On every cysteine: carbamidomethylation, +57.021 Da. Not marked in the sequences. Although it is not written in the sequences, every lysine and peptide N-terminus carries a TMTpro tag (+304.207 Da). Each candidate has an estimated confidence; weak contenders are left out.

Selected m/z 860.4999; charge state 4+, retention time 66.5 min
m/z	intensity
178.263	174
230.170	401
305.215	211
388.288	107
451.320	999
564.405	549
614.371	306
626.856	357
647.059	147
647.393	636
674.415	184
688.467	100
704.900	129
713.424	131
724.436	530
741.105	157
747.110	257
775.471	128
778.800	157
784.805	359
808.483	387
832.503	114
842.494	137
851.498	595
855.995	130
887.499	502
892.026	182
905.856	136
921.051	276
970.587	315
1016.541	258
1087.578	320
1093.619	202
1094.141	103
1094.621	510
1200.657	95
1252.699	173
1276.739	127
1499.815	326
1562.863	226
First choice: AEAEKDGVKVPTTLAEYCIK
P(correct): 0.99
Intensity explained: 75%; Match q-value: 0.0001; From protein: Ubiquitin-conjugating enzyme E2 R2 (Ube2r2, Q6ZWZ2)
Annotated peaks: 451.320 = y1 | 564.405 = y2 | 724.436 = y3 | 887.499 = y4 | 1016.541 = y5 | 1087.578 = y6 | 1200.657 = y7 | 1499.815 = y10 | 1094.141 = y14 2+ | 1252.699 = b6 | 626.856 = b6 2+ | 704.900 = b8 2+ | 921.051 = b9 2+ | 614.371 = b9 3+ | 970.587 = b10 2+ | 647.393 = b10 3+ | 713.424 = b12 3+ | 747.110 = b13 3+ | 784.805 = b14 3+ | 808.483 = b15 3+ | 1276.739 = b16 2+ | 851.498 = b16 3+ | 905.856 = b17 3+ | 855.995 = precursor-H2O 4+ | 688.467 = int. GVKV | 305.215 = tag ion

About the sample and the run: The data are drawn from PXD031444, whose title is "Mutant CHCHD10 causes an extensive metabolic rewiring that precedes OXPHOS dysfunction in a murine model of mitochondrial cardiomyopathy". This sample is of Mus musculus origin. Experimental condition: material: heart. Protein digestion was performed with trypsin. MS instrument: Orbitrap Fusion Lumos | fragmentation: HCD.